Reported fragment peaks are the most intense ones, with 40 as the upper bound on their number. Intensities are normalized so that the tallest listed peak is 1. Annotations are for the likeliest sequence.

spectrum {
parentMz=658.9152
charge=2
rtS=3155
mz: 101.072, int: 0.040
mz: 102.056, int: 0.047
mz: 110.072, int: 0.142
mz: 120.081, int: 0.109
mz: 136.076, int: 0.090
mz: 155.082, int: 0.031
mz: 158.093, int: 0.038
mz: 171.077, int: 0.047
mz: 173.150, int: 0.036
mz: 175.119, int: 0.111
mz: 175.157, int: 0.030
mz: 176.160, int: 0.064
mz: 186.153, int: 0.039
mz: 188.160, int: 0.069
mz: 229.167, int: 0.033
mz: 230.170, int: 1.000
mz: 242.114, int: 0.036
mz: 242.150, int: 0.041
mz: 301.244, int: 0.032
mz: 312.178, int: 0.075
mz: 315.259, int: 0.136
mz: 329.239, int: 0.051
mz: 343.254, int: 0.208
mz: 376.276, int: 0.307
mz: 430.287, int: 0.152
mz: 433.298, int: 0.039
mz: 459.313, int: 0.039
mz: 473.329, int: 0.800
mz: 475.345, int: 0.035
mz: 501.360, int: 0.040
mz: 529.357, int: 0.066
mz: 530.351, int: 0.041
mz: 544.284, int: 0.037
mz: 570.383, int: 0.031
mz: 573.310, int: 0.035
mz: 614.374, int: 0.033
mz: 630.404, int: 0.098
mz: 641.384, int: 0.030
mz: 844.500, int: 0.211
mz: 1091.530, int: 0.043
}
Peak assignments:
y(1) +K(+229.16)	376.28
y(2) +P	473.33
b(1) +(+229.16)-L	343.25
b(2) +S	430.29
b(3) +V	529.36
b(4) +T	630.40
b(6) +VD	844.50
a(1)	315.26
a(3)	501.36
cleaved tag	230.17
Ranked matches:
- (+229.16)-LSVTVDPK(+229.16) - 99%
PTMs: a TMT 6/10/11-plex tag on the N-terminus and a TMT 6/10/11-plex tag on K8 | Formula: C54[13C]8H107N11[15N]2O17 | Theoretical neutral mass: 1315.8117 Da | Error: +3.1 ppm | Intensity explained: 66% | Cleavages seen: 6 of 7 | Protein match: Vigilin (Hdlbp, Q8VDJ3) | Organism: Mus musculus

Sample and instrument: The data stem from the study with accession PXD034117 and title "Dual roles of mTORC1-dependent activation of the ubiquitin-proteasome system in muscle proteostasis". Derived from Mus musculus. The sample: material: skeletal muscle. Digestion of the proteins employed trypsin. What were the spectra measured on? Q Exactive HF.